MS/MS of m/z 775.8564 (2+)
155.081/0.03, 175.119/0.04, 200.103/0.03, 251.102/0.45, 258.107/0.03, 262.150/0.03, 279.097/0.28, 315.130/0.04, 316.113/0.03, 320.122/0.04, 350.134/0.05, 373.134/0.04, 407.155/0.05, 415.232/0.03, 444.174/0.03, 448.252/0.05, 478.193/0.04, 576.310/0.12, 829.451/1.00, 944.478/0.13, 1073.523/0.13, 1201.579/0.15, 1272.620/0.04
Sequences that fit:
  DYAGAEDPGVQSVSR (confident)
Calculated mass: 1549.7009 Da
Precursor mass error: -1.7 ppm
Bonds covered: 10 of 14
Order taken from the database: D1-Y2, P8-V10, S12-V13
Assigned peaks:
155.08 → internal-PG
175.12 → y1
200.10 → internal-AGA
251.10 → a2
258.11 → internal-GAE
262.15 → y2
279.10 → b2
316.11 → internal-AED
350.13 → b3
373.13 → internal-GAED
407.16 → b4
415.23 → y8(2+)
448.25 → y4
478.19 → b5
576.31 → y5
829.45 → y8
944.48 → y9
1073.52 → y10
1201.58 → y12
1272.62 → y13

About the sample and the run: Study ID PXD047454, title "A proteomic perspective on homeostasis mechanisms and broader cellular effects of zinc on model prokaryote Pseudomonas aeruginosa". The sample analysed here came from Pseudomonas aeruginosa PAO1. Sample details: material: cells; medium: M9 minimal medium; time: 16 h (mid-log phase). The peptides come from proteins digested with trypsin. Acquisition instrument: Q Exactive.